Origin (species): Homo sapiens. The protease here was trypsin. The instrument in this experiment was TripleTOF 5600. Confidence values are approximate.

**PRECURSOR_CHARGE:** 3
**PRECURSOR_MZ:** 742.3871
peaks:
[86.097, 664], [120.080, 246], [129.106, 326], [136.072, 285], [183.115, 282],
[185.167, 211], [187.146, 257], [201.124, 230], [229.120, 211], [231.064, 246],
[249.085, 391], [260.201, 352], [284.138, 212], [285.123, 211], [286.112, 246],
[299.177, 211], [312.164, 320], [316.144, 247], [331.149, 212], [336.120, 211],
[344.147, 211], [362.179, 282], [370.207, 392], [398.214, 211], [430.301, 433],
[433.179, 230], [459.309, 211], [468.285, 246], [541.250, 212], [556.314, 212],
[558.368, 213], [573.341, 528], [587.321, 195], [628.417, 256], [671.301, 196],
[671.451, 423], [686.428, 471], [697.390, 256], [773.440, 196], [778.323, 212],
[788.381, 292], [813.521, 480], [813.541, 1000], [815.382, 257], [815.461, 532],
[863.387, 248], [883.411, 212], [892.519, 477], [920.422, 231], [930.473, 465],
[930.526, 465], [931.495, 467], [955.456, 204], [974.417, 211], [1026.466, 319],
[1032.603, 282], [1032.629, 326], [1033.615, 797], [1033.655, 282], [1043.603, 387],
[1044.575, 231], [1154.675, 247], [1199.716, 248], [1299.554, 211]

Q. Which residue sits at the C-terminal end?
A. Residue: lysine (K).

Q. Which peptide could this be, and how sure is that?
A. M[Oxidation]TLVASEDYGDTLAAIQGLLK
Match probability: 0.99

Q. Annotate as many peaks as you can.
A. Imm-L/I at 86.097; y3^2 at 187.146; y2 at 260.201; DYG internal at 336.120; b3 at 362.179; y4 at 430.301; b5-CH4SO at 468.285; y5 at 558.368; y6 at 671.451; y8 at 813.521; b8 at 863.387; b9 at 1026.466; y12 at 1199.716; b12 at 1299.554

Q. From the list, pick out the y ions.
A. y2, y3, y4, y5, y6, y8 and y12.

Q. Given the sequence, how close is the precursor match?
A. Calculation gives m/z 742.3838, hence an error of +4.4 ppm.